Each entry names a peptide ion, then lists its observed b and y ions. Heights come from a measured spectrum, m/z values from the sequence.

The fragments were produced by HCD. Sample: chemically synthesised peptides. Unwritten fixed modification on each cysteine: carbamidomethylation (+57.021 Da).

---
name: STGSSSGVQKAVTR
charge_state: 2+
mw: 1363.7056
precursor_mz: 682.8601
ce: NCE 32
msms:
  - [175.119, 14, "y1"]
  - [189.087, 26, "b2"]
  - [246.108, 7, "b3"]
  - [276.167, 18, "y2"]
  - [333.140, 10, "b4"]
  - [375.235, 17, "y3"]
  - [420.173, 3, "b5"]
  - [429.761, 8, "y8²⁺"]
  - [446.272, 34, "y4"]
  - [473.277, 13, "y9²⁺"]
  - [516.793, 23, "y10²⁺"]
  - [560.309, 34, "y11²⁺"]
  - [564.226, 3, "b7"]
  - [574.367, 28, "y5"]
  - [588.820, 100, "y12²⁺"]
  - [639.344, 34, "y13²⁺"]
  - [663.294, 4, "b8"]
  - [702.426, 58, "y6"]
  - [791.353, 3, "b9"]
  - [801.494, 15, "y7"]
  - [858.516, 55, "y8"]
  - [919.448, 3, "b10"]
  - [945.548, 55, "y9"]
  - [990.485, 7, "b11"]
  - [1032.580, 43, "y10"]
  - [1089.553, 8, "b12"]
  - [1119.612, 16, "y11"]
  - [1176.633, 45, "y12"]
  - [1190.601, 4, "b13"]

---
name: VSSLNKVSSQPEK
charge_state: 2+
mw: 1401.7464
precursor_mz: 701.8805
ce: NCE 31
msms:
  - [147.113, 21, "y1"]
  - [187.108, 12, "b2"]
  - [274.140, 12, "b3"]
  - [276.155, 6, "y2"]
  - [373.208, 100, "y3"]
  - [501.267, 12, "y4"]
  - [508.772, 12, "y9²⁺"]
  - [565.314, 15, "y10²⁺"]
  - [588.299, 12, "y5"]
  - [608.830, 45, "y11²⁺"]
  - [629.362, 12, "b6"]
  - [652.346, 67, "y12²⁺"]
  - [675.331, 55, "y6"]
  - [728.430, 24, "b7"]
  - [774.399, 55, "y7"]
  - [815.462, 6, "b8"]
  - [902.494, 30, "y8"]
  - [1016.537, 39, "y9"]
  - [1030.553, 27, "b10"]
  - [1129.621, 6, "y10"]
  - [1216.653, 12, "y11"]
  - [1256.648, 6, "b12"]

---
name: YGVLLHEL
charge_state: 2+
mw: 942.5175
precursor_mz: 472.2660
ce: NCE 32
msms:
  - [132.102, 6, "y1"]
  - [221.092, 59, "b2"]
  - [261.145, 2, "y2"]
  - [320.160, 14, "b3"]
  - [342.197, 1, "b6²⁺"]
  - [362.224, 2, "y6²⁺"]
  - [398.203, 100, "y3"]
  - [433.245, 3, "b4"]
  - [511.287, 34, "y4"]
  - [624.372, 38, "y5"]
  - [683.388, 2, "b6"]
  - [723.440, 15, "y6"]
  - [780.461, 48, "y7"]